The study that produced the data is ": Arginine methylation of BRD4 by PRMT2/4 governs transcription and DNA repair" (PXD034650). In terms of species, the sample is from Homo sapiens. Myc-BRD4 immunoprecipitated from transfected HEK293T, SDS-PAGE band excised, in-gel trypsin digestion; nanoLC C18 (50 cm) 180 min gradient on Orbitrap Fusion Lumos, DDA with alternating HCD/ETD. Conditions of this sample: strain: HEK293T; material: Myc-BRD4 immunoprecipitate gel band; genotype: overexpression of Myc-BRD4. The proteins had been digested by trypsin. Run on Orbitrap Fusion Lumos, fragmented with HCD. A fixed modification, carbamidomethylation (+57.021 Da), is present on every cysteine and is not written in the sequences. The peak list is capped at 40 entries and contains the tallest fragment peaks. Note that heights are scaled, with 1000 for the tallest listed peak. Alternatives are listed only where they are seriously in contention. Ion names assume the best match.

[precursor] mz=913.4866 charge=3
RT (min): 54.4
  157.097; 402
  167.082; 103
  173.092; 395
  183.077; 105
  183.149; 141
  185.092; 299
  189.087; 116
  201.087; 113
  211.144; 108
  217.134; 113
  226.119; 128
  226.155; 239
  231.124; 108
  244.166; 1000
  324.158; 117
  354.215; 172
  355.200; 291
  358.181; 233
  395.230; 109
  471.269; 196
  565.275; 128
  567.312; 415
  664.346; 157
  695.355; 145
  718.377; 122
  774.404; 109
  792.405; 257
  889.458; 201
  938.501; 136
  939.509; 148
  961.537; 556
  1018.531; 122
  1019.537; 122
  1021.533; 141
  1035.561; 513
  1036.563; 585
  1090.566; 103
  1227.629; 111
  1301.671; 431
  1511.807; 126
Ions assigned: 157.097 [int. PS-CO], 167.082 [int. PS-H2O], 183.149 [int. PI-CO], 185.092 [int. PS], 211.144 [int. PI], 226.155 [y(2)-H2O], 244.166 [y(2)], 324.158 [int. EPP], 355.200 [y(3)-H2O], 395.230 [int. PPSL], 471.269 [b(4)], 567.312 [y(5)], 774.404 [b(7)], 889.458 [b(16)++], 961.537 [y(9)], 1090.566 [y(10)], 1227.629 [y(11)], 1301.671 [b(12)], 1511.807 [b(14)]
Candidate peptides: {"RKADTTTPTTIDPIHEPPSLPPEPK": "90%"}
Modifications: none
Monoisotopic mass: 2737.4287 Da
Matched intensity: 55%
Backbone bonds with an ion: 8 of 24
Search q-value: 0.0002
Neutral mass: 2737.438 Da